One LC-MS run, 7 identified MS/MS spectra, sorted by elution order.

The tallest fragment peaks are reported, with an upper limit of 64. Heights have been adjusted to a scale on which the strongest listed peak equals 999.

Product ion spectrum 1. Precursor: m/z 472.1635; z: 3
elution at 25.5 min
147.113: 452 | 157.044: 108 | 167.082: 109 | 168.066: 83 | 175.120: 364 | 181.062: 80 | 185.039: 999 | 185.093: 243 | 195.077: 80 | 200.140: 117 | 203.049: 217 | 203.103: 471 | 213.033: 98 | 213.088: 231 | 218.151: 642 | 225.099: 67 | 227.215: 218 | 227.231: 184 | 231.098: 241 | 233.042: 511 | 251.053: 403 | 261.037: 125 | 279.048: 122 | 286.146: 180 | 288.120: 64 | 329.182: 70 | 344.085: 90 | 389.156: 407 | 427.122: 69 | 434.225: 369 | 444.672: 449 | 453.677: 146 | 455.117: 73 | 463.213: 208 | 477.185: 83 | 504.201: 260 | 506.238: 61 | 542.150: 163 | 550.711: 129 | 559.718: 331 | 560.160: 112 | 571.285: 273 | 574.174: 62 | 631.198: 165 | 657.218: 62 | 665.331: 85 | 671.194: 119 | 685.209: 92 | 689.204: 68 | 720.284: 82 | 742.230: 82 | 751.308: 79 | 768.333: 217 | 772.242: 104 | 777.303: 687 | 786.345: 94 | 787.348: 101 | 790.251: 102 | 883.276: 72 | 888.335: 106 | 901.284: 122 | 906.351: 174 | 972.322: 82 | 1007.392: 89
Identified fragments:
m/z 147.11: y1+
m/z 218.15: y2+
m/z 434.23: y4+
m/z 571.29: y5+
m/z 286.15: y5++
m/z 720.28: y6+
m/z 777.30: y7+
m/z 389.16: y7++
m/z 906.35: y8+
m/z 453.68: y8++
m/z 1007.39: y9+
m/z 504.20: y9++
m/z 279.05: b2+
m/z 200.14: y2-H2O+
m/z 329.18: y3-H2O+
m/z 888.34: y8-H2O+
m/z 444.67: y8-H2O++
m/z 559.72: y10-H2O++
m/z 261.04: b2-H2O+
m/z 251.05: a2+
m/z 203.10: int. ET-CO
m/z 213.09: int. ET-H2O
m/z 225.10: int. HS
m/z 231.10: int. ET
m/z 288.12: int. TEG
m/z 344.09: int. GC[+45.9877]H
Suggested sequence: EC[+45.9877]ETEGC[+45.9877]HSEAK
Reliability: 0.90
Alternative assignments: -
Observed mass: 1413.469 Da

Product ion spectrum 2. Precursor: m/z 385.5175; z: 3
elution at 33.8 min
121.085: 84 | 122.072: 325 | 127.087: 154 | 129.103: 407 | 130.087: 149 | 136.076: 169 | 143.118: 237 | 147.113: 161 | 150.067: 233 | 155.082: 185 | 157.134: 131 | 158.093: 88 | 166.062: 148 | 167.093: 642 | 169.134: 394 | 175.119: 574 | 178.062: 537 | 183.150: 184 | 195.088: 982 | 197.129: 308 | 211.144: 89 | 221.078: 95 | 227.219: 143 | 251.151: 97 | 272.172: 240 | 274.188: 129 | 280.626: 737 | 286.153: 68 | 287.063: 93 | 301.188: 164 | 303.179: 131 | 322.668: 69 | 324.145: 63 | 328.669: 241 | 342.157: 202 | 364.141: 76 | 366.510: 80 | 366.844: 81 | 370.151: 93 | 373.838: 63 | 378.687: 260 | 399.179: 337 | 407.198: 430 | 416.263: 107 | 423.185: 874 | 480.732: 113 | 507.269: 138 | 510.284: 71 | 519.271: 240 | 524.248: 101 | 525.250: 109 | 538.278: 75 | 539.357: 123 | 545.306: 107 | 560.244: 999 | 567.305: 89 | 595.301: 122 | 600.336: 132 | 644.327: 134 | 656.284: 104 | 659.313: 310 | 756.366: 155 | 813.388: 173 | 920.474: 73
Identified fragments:
m/z 175.12: y1+
m/z 274.19: y2+
m/z 423.19: y3+
m/z 560.24: y4+
m/z 280.63: y4++
m/z 659.31: y5+
m/z 756.37: y6+
m/z 378.69: y6++
m/z 813.39: y7+
m/z 407.20: y7++
m/z 480.73: y8++
m/z 366.51: y9+++
m/z 195.09: b2+
m/z 342.16: b3+
m/z 399.18: b4+
m/z 595.30: b6+
m/z 158.09: y1-NH3+
m/z 324.15: b3-H2O+
m/z 167.09: a2+
m/z 567.31: a6+
m/z 127.09: int. GP-CO
m/z 155.08: int. GP
m/z 169.13: int. PV-CO
m/z 197.13: int. PV
m/z 287.06: int. HC[+45.9877]
m/z 366.84: y9+++ isotope
Suggested sequence: GHFGPVHC[+45.9877]VR
Reliability: 0.90
Alternative assignments: -
Observed mass: 1153.531 Da

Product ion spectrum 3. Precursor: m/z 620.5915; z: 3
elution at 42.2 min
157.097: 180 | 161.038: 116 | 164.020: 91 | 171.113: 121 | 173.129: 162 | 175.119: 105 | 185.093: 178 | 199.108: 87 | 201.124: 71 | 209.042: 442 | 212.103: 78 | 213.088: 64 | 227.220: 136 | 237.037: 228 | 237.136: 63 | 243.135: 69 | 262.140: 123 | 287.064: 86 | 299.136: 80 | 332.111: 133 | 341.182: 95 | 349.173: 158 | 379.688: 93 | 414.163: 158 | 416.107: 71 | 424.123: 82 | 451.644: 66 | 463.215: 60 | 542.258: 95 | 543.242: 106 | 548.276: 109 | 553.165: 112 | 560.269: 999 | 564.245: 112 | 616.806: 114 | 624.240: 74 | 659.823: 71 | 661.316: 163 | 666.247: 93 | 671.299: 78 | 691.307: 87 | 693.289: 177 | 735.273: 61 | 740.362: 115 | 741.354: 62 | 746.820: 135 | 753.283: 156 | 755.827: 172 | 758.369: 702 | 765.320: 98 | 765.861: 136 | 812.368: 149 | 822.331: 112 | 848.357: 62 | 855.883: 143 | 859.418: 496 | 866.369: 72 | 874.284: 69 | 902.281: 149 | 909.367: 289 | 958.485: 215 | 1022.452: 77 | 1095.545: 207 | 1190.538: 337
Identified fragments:
m/z 262.14: y2+
m/z 349.17: y3+
m/z 463.22: y4+
m/z 560.27: y5+
m/z 661.32: y6+
m/z 758.37: y7+
m/z 379.69: y7++
m/z 859.42: y8+
m/z 958.49: y9+
m/z 1095.55: y10+
m/z 548.28: y10++
m/z 616.81: y11++
m/z 691.31: y12++
m/z 755.83: y13++
m/z 812.37: y14++
m/z 855.88: y15++
m/z 237.04: b2+
m/z 902.28: b7+
m/z 451.64: b7++
m/z 542.26: y5-H2O+
m/z 543.24: y5-NH3+
m/z 740.36: y7-H2O+
m/z 746.82: y13-H2O++
m/z 332.11: b3-H2O+
m/z 209.04: a2+
m/z 874.28: a7+
m/z 171.11: int. TP-CO
m/z 173.13: int. SL-CO
m/z 199.11: int. TP
m/z 201.12: int. SL
m/z 212.10: int. PN
m/z 237.14: int. HV
m/z 243.14: int. LE
m/z 287.06: int. C[+45.9877]H
m/z 299.14: int. PNS
m/z 414.16: int. PNSD
m/z 416.11: int. EC[+45.9877]H
m/z 424.12: int. C[+45.9877]HH
m/z 553.17: int. EC[+45.9877]HH
Suggested sequence: C[+45.9877]SLEC[+45.9877]HHVTPTPNSDK
Reliability: 0.90
Alternative assignments: -
Observed mass: 1858.753 Da

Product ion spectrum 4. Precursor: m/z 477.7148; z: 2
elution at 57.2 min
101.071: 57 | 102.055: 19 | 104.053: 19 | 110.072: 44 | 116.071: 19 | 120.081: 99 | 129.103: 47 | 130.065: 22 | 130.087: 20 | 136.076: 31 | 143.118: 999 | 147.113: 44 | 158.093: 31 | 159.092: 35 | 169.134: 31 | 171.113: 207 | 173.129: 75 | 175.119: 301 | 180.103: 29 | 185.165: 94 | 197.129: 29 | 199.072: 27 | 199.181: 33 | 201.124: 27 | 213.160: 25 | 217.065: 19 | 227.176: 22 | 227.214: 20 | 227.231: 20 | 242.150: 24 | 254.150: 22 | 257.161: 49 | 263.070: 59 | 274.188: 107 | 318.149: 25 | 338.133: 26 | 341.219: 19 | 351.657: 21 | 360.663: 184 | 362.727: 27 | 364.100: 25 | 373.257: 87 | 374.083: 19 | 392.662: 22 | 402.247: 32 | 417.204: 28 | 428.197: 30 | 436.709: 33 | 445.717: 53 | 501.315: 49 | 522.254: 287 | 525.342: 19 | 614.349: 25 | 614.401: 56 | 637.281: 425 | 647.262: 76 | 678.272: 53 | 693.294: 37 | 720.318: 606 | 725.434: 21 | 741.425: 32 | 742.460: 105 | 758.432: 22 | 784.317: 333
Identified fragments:
m/z 175.12: y1+
m/z 274.19: y2+
m/z 373.26: y3+
m/z 522.25: y4+
m/z 637.28: y5+
m/z 784.32: y6+
m/z 392.66: y6++
m/z 171.11: b2+
m/z 318.15: b3+
m/z 158.09: y1-NH3+
m/z 257.16: y2-NH3+
m/z 720.32: y6-CH4SO+
m/z 360.66: y6-CH4SO++
m/z 254.15: b3-CH4SO+
m/z 143.12: a2+
m/z 445.72: prec-CH4SO++
m/z 263.07: int. M[+15.9949]D
m/z 364.10: int. DC[+45.9877]V
m/z 104.05: immonium M
Suggested sequence: GIM[+15.9949]DC[+45.9877]VVR
Reliability: 0.90
Alternative assignments: -
Observed mass: 953.415 Da

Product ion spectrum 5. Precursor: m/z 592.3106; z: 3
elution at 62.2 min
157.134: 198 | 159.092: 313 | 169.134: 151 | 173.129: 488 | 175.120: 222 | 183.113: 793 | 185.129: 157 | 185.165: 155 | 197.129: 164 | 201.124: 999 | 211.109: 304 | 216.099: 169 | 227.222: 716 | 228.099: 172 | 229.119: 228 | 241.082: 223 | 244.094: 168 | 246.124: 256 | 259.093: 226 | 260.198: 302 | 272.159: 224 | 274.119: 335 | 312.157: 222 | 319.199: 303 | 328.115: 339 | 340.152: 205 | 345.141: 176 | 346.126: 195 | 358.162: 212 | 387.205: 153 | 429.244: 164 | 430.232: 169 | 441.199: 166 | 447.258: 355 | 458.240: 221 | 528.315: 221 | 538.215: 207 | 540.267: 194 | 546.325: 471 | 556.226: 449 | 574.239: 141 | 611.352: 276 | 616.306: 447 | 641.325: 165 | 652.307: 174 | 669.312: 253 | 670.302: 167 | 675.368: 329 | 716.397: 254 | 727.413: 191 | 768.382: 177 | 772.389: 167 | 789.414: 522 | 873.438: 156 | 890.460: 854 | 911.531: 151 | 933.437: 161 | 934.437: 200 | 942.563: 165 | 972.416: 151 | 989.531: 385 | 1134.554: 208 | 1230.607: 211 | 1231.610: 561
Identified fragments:
m/z 319.20: y3+
m/z 447.26: y4+
m/z 546.33: y5+
m/z 675.37: y6+
m/z 789.41: y7+
m/z 890.46: y8+
m/z 989.53: y9+
m/z 229.12: b2+
m/z 358.16: b3+
m/z 574.24: b5+
m/z 429.24: y4-H2O+
m/z 430.23: y4-NH3+
m/z 528.32: y5-H2O+
m/z 772.39: y7-NH3+
m/z 873.44: y8-NH3+
m/z 211.11: b2-H2O+
m/z 340.15: b3-H2O+
m/z 556.23: b5-H2O+
m/z 669.31: b6-H2O+
m/z 768.38: b7-H2O+
m/z 201.12: a2+
m/z 328.12: int. EES-H2O
m/z 345.14: int. TNE
m/z 346.13: int. EES
Suggested sequence: EVEESIVVTNEVQTAK
Reliability: 0.99
Alternative assignments: -
Cleavages seen: 10 of 15
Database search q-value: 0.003
Observed mass: 1773.910 Da

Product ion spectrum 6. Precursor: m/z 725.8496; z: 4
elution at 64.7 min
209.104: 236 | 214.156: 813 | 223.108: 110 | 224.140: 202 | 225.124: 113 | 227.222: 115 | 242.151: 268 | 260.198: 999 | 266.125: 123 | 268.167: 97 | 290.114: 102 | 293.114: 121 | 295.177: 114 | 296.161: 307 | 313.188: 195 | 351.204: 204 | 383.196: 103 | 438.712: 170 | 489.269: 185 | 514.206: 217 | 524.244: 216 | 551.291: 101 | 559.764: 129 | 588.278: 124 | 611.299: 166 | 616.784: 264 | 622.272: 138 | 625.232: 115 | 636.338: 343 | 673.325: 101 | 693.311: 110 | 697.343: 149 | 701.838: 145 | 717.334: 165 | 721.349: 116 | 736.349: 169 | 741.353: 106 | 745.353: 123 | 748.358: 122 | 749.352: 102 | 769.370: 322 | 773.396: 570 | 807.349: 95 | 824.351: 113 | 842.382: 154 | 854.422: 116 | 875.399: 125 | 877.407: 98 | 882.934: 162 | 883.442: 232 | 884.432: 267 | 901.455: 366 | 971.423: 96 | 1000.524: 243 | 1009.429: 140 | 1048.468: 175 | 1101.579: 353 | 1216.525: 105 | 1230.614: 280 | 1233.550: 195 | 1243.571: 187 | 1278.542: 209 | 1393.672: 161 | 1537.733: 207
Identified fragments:
m/z 260.20: y2+
m/z 489.27: y4+
m/z 636.34: y5+
m/z 773.40: y6+
m/z 901.46: y7+
m/z 1000.52: y8+
m/z 1101.58: y9+
m/z 551.29: y9++
m/z 1230.61: y10+
m/z 1393.67: y11+
m/z 697.34: y11++
m/z 1537.73: y13+
m/z 769.37: y13++
m/z 854.42: y15++
m/z 882.93: y16++
m/z 242.15: b2+
m/z 313.19: b3+
m/z 883.44: y7-H2O+
m/z 884.43: y7-NH3+
m/z 224.14: b2-H2O+
m/z 225.12: b2-NH3+
m/z 295.18: b3-H2O+
m/z 296.16: b3-NH3+
m/z 611.30: b6-H2O+
m/z 748.36: b7-H2O+
m/z 877.41: b8-NH3+
m/z 438.71: b8-H2O++
m/z 1048.47: b10-NH3+
m/z 524.24: b10-H2O++
m/z 559.76: b11-H2O++
m/z 588.28: b12-H2O++
m/z 1233.55: b13-NH3+
m/z 616.78: b13-H2O++
m/z 673.33: b14-H2O++
m/z 701.84: b15-H2O++
m/z 745.35: b16-H2O++
m/z 214.16: a2+
m/z 721.35: prec-H2O++++
m/z 266.13: int. QH
m/z 293.11: int. YE
m/z 514.21: int. HFND
Suggested sequence: QLAMGQHQGNAGGLGSYETVQHFNDIK
Reliability: 0.99
Alternative assignments: -
Cleavages seen: 14 of 26
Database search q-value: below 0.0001
Observed mass: 2899.369 Da

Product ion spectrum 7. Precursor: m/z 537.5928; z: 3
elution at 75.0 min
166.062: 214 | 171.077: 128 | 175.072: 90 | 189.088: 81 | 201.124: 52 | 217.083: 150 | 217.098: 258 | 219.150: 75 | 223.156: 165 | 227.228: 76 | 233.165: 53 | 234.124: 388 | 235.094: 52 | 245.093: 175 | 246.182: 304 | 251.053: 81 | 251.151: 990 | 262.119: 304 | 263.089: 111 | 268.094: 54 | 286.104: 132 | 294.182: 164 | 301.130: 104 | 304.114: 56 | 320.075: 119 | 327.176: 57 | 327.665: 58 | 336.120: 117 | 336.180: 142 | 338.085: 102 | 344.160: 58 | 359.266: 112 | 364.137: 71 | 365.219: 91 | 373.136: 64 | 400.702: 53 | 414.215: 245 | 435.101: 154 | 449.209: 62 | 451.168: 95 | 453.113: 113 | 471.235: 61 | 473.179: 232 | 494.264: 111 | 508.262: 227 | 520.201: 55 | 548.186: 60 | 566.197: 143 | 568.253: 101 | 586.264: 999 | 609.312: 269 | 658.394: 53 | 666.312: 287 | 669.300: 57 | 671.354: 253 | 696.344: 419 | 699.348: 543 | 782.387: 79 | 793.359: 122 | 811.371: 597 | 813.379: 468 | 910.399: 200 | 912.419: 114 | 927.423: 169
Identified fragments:
m/z 246.18: y2+
m/z 359.27: y3+
m/z 508.26: y4+
m/z 609.31: y5+
m/z 696.34: y6+
m/z 811.37: y7+
m/z 912.42: y8+
m/z 251.15: b2+
m/z 414.22: b3+
m/z 471.24: b4+
m/z 586.26: b5+
m/z 699.35: b6+
m/z 400.70: b7++
m/z 793.36: y7-H2O+
m/z 568.25: b5-H2O+
m/z 782.39: b7-H2O+
m/z 449.21: b8-H2O++
m/z 223.16: a2+
m/z 671.35: a6+
m/z 171.08: int. ST-H2O
m/z 189.09: int. ST
m/z 217.08: int. TD
m/z 235.09: int. C[+45.9877]L-CO
m/z 251.05: int. TC[+45.9877]
m/z 263.09: int. C[+45.9877]L
m/z 286.10: int. TDS-H2O
m/z 301.13: int. HY
m/z 304.11: int. TDS
m/z 320.08: int. STC[+45.9877]-H2O
m/z 336.12: int. YGD
m/z 338.09: int. STC[+45.9877]
m/z 364.14: int. TC[+45.9877]L
m/z 451.17: int. STC[+45.9877]L
m/z 453.11: int. DSTC[+45.9877]
m/z 473.18: int. HYGD
Suggested sequence: LHYGDLTDSTC[+45.9877]LVK
Reliability: 0.90
Alternative assignments: -
Observed mass: 1609.757 Da
Further peaks fit a co-eluting peptide: FNFGDEAFK, charge 2, m/z 537.75; its peaks: b2+ 262.12, y2+ 294.18, y3+ 365.22, y4+ 494.26, y6+ 666.31, y7+ 813.38, y8+ 927.42

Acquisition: The sample analysed here came from Danio rerio. Proteins were proteolysed with trypsin. Fragmentation | HCD.